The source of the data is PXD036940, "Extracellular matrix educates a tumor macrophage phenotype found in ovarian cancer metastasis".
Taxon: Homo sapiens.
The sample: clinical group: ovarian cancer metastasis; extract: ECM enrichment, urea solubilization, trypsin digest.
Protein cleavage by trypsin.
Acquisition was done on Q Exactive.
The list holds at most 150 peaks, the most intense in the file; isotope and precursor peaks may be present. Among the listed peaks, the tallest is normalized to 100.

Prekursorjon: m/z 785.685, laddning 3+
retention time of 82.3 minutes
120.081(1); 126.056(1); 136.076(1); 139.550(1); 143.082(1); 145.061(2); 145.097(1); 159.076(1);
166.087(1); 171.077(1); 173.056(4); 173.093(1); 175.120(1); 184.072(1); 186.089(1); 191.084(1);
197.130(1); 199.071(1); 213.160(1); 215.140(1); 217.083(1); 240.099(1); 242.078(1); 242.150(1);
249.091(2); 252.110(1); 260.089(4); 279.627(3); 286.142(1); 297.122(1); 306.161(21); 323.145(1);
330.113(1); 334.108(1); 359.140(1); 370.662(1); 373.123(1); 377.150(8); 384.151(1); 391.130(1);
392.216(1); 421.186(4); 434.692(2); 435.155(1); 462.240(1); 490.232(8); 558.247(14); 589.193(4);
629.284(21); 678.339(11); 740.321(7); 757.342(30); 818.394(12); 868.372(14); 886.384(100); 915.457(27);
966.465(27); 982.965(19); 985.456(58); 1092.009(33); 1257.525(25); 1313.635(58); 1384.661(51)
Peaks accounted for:
175.120 y(1) +R
306.161 y(2) +M
421.186 y(3) +D
558.247 y(4) +H
279.627 y(4)^2+
629.284 y(5) +A
757.342 y(6) +Q
886.384 y(7) +E
985.456 y(8) +V
1313.635 y(11) +SQL
1384.661 y(12) +A
818.394 y(14)^2+ +NH
982.965 y(17)^2+ +DTI
1092.009 y(19)^2+ +SM
173.056 b(1) +[Carbamyl]-E
260.089 b(2) +S
391.130 b(3) +M
1257.525 b(11)
740.321 y(6)-17
370.662 y(6)-17^2+
868.372 y(7)-18
434.692 y(7)-18^2+
242.078 b(2)-18
373.123 b(3)-18
589.193 b(5)-18
145.061 a(1)
159.076 int AS
197.130 int TI-18
199.071 int DT-18
213.160 int LV
215.140 int TI
217.083 int DT
242.150 int QL
252.110 int NH
323.145 int NHA
334.108 int SMD
435.155 int SMDT
Top candidate: [Carbamyl]-ESMDTINHASQLVEQAHDMR
Assignment confidence: 90%
Alternative assignments: none close
Mods: carbamylation on the N-terminus; Explained intensity: 84%; Bond coverage: 15 of 19; Organism: Homo sapiens; Measured neutral mass: 2354.033 Da; Order not shown by the fragments: D4-I6, N7-H8, S10-Q11